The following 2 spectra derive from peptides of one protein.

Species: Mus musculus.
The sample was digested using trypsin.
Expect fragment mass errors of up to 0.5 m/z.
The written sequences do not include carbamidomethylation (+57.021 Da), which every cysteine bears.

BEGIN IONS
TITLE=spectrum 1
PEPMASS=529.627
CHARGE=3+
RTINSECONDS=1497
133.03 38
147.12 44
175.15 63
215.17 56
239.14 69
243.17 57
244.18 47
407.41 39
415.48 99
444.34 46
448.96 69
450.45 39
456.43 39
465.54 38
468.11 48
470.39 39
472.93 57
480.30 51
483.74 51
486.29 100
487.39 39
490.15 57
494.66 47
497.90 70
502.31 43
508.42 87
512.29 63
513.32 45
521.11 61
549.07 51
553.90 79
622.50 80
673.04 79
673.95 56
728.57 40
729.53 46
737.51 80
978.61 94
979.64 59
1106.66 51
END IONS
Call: IETHKLTFRENAK (0.99)
Fragment annotation:
| m/z | ion |
|---|---|
| 147.12 | y1 |
| 215.17 | a2 |
| 243.17 | b2 |
| 415.48 | y10^3+ |
| 490.15 | y8^2+ |
| 553.90 | y9^2+ |
| 622.50 | y10^2+ |
| 673.04 | y11^2+ |
| 737.51 | y12^2+ |
| 978.61 | y8 |
| 979.64 | y8 M+1 |
| 1106.66 | y9 |

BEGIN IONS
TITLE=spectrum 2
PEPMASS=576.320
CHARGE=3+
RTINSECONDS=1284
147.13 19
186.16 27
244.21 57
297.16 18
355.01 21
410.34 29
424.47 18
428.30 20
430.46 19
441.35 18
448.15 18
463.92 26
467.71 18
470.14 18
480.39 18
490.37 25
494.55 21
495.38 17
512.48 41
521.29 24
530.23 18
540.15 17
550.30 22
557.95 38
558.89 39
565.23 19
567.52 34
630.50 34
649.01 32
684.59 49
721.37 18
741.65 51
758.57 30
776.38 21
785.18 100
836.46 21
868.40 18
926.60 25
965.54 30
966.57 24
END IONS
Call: GTSNATRIPAKTTPSPK (0.99)
Fragment annotation:
| m/z | ion |
|---|---|
| 147.13 | y1 |
| 244.21 | y2 |
| 410.34 | y4-18 |
| 428.30 | y4 |
| 463.92 | y9^2+ |
| 630.50 | y6 |
| 649.01 | y12^2+ |
| 684.59 | y13^2+ |
| 741.65 | y14^2+ |
| 758.57 | y7 |
| 785.18 | y15^2+ |
| 926.60 | y9 |

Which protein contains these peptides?
Microtubule-associated protein tau (Mapt, P10637).

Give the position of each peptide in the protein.
GTSNATRIPAKTTPSPK (456-472), IETHKLTFRENAK (663-675).

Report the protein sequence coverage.
covered=30; length=733 residues; coverage=4%